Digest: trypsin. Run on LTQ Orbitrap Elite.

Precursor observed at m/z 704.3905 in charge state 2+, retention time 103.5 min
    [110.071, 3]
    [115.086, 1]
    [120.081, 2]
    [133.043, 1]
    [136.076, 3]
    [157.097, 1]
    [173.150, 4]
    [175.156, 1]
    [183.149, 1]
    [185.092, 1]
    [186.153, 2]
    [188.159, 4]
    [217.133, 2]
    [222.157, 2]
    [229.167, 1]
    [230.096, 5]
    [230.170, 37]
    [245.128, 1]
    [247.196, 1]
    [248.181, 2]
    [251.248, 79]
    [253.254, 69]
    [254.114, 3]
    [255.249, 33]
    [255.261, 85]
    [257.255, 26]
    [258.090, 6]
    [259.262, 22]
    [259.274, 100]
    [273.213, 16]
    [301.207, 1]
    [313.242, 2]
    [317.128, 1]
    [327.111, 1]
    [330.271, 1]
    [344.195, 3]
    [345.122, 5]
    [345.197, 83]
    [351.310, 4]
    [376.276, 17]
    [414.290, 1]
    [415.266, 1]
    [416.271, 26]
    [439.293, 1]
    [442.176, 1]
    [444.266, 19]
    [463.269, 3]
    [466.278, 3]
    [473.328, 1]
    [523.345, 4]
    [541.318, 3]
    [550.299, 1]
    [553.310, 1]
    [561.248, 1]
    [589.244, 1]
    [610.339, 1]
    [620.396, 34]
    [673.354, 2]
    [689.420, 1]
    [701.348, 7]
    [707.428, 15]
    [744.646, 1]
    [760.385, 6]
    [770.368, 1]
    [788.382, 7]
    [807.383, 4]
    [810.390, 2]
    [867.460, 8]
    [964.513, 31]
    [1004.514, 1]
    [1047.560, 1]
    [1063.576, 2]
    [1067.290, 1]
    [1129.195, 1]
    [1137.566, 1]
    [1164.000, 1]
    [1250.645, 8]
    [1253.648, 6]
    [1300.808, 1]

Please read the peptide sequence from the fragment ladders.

The precursor is at m/z 704.3905, its charge is 2+, and its neutral mass is 1406.766 Da.

Starting from water plus a proton (19.018), the y series reads from the C-terminus:
y1 376.276: +357.258 = K(+229.16)
y2 523.345: +147.069 = F
y3 620.396: +97.051 = P
y4 707.428: +87.032 = S
y5 867.460: +160.032 = C(+57.02)
y6 964.513: +97.053 = P
y7 1063.576: +99.063 = V
Subtracting the last y ion from MH+: 344.20 = D with the terminal +229.16

The b-ion series, read from the N-terminus, with a start of 1.007 (one proton):
b1 345.197: +344.190 = D with the terminal +229.16
b2 444.266: +99.069 = V
b3 541.318: +97.052 = P
b4 701.348: +160.030 = C(+57.02)
b5 788.382: +87.034 = S
Gap from the last b ion to MH+ - H2O: 601.38 = a stretch that the mass alone does not identify

Matched peptide: [+229.1629]-DVPC[+57.0215]SPFK[+229.1629]. Calculated mass: 1406.763 Da.

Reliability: very strong, 99%
Fragment ions:
  376.276 y1
  523.345 y2
  620.396 y3
  707.428 y4
  867.460 y5
  964.513 y6
  1063.576 y7
  345.197 b1
  444.266 b2
  541.318 b3
  701.348 b4
  788.382 b5
  689.420 y4-H2O
  770.368 b5-H2O
  416.271 a2
  673.354 a4
  760.385 a5
  327.111 int. PC[+57.0215]S-H2O
  345.122 int. PC[+57.0215]S
  442.176 int. PC[+57.0215]SP
  589.244 int. PC[+57.0215]SPF
  120.081 imm(F)
  133.043 imm(C(cam))
  230.170 whole tag